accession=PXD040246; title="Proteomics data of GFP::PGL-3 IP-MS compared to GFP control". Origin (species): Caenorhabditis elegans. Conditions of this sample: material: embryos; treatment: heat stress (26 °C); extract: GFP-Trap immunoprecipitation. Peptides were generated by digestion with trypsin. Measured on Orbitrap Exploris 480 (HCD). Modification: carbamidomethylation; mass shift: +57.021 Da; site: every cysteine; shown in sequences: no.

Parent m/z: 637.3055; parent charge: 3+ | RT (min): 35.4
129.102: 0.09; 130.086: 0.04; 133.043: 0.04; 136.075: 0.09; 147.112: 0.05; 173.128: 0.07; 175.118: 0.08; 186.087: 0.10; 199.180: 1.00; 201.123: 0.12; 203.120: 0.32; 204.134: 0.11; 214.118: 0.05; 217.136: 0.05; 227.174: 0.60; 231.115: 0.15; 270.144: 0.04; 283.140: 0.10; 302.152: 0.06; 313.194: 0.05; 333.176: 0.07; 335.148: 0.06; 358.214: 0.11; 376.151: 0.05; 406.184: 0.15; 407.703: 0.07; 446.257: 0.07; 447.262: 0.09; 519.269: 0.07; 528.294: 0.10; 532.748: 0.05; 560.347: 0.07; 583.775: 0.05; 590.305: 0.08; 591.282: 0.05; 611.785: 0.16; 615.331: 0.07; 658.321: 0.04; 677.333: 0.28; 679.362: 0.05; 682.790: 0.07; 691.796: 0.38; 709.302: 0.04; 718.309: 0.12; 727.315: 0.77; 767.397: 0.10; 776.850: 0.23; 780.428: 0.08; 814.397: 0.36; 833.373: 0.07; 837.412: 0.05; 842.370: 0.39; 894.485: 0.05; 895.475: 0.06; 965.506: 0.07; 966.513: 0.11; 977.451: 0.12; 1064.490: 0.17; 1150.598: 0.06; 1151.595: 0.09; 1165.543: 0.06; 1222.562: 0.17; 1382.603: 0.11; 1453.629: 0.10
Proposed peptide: LIMVACGTSYHSAIACR, probability 0.99
Mods: only the fixed ones
Molecular formula: C80H132N24O24S3
Monoisotopic mass: 1908.9008 Da
Share of listed intensity explained: 73%
Cleavages seen: 15 of 16
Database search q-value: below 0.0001
Precursor neutral mass: 1908.895 Da
Residues whose order the peaks leave open: none
Identified fragments:
129.102: 0.09 unassigned; 130.086: 0.04 unassigned; 133.043: 0.04 immonium C(cam); 136.075: 0.09 immonium Y; 147.112: 0.05 unassigned; 173.128: 0.07 unassigned; 175.118: 0.08 y_1; 186.087: 0.10 unassigned; 199.180: 1.00 a_2; 201.123: 0.12 unassigned; 203.120: 0.32 int. MV-CO; 204.134: 0.11 unassigned; 214.118: 0.05 unassigned; 217.136: 0.05 unassigned; 227.174: 0.60 b_2; 231.115: 0.15 int. MV; 270.144: 0.04 unassigned; 283.140: 0.10 unassigned; 302.152: 0.06 int. MVA; 313.194: 0.05 unassigned; 333.176: 0.07 unassigned; 335.148: 0.06 y_2; 358.214: 0.11 b_3; 376.151: 0.05 unassigned; 406.184: 0.15 y_3; 407.703: 0.07 y_7++; 446.257: 0.07 unassigned; 447.262: 0.09 unassigned; 519.269: 0.07 y_4; 528.294: 0.10 unassigned; 532.748: 0.05 y_9++; 560.347: 0.07 unassigned; 583.775: 0.05 unassigned; 590.305: 0.08 y_5; 591.282: 0.05 unassigned; 611.785: 0.16 y_11++; 615.331: 0.07 unassigned; 658.321: 0.04 unassigned; 677.333: 0.28 y_6; 679.362: 0.05 unassigned; 682.790: 0.07 y_12-H2O++; 691.796: 0.38 y_12++; 709.302: 0.04 unassigned; 718.309: 0.12 y_13-H2O++; 727.315: 0.77 y_13++; 767.397: 0.10 unassigned; 776.850: 0.23 y_14++; 780.428: 0.08 unassigned; 814.397: 0.36 y_7; 833.373: 0.07 y_15-H2O++; 837.412: 0.05 unassigned; 842.370: 0.39 y_15++; 894.485: 0.05 unassigned; 895.475: 0.06 unassigned; 965.506: 0.07 unassigned; 966.513: 0.11 unassigned; 977.451: 0.12 y_8; 1064.490: 0.17 y_9; 1150.598: 0.06 unassigned; 1151.595: 0.09 unassigned; 1165.543: 0.06 y_10; 1222.562: 0.17 y_11; 1382.603: 0.11 unassigned; 1453.629: 0.10 y_13